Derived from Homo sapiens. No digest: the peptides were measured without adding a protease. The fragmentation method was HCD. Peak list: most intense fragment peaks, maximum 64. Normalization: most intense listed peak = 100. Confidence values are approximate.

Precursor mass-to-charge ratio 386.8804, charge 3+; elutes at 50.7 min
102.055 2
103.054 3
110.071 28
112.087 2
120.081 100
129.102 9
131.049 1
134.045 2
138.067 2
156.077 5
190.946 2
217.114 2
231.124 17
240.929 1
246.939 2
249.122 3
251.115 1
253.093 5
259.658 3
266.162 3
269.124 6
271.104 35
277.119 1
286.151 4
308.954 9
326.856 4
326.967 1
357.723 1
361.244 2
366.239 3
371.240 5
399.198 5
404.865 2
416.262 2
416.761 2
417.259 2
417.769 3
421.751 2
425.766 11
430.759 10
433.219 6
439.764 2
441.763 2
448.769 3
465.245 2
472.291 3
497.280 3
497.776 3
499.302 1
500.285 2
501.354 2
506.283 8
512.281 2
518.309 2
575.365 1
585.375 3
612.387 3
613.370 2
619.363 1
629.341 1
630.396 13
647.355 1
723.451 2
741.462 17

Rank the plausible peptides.
- FERLTLKHD (prob. 99%)

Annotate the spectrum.
120.081  imm(F)
271.104  y2
110.071  imm(H)
506.283  y8^2+
433.219  b3
371.240  internal RLT
399.198  y3
253.093  y2-18
286.151  internal ER
497.776  y8-17^2+
497.280  y8-18^2+
266.162  internal KH
249.122  a2
217.114  b3^2+
441.763  y7^2+
512.281  y4
134.045  y1
102.055  imm(E)
112.087  imm(R-17)
500.285  internal ERLT
277.119  b2
647.355  b5
629.341  b5-18

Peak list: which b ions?
b2, b3 and b5.

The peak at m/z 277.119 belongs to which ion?
Peak at m/z 277.119, assigned b2: the first 2 residues (FE), charge 1+.

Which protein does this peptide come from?
Ferritin light chain (FTL, P02792), residues 167 to 175.